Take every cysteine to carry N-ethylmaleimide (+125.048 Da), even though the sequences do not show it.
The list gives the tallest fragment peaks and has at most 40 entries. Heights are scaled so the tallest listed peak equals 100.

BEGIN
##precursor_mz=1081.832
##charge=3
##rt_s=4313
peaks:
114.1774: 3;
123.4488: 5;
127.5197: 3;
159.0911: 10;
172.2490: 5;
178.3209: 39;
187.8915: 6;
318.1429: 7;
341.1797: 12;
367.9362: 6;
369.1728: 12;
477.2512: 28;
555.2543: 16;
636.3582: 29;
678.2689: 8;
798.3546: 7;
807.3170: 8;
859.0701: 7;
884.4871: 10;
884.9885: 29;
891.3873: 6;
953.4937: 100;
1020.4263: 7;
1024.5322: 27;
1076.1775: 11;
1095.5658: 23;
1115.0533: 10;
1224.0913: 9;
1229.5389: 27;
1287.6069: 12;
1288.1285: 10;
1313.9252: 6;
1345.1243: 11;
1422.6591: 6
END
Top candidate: (-17.03)-QSGLWDGASMGRPSYSQDELAAPGYPLGHGR, probability 90%
Calculated monoisotopic mass: 3242.4840 Da; Bonds covered: 8 of 30; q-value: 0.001; Precursor neutral mass: 3242.474 Da; Stretches of unproven order: Q1-L4, G7-R12, P13-L20, P23-Y25, P26-R31
Fragment ions:
mz,ion
636.3582,y6+
953.4937,y9+
477.2512,y9++
1024.5322,y10+
1095.5658,y11+
1287.6069,y25++
1345.1243,y26++
369.1728,b4+
555.2543,b5+
1229.5389,b12+
341.1797,a4+
318.1429,int PGY
678.2689,int PSYSQD
159.0911,immonium W

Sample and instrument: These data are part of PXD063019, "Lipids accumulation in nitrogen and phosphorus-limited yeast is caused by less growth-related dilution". Species in the dataset: Yarrowia lipolytica and Rhodotorula toruloides. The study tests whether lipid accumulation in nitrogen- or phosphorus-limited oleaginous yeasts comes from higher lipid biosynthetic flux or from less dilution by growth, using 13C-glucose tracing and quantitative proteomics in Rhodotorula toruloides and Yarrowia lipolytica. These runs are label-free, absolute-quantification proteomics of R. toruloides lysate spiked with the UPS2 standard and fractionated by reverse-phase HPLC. Conditions of this sample: strain: IFO0880; material: cells; method: label-free data-dependent acquisition, Orbitrap Fusion Lumos. Digestion protease: trypsin. The technique used to fragment the peptides was HCD.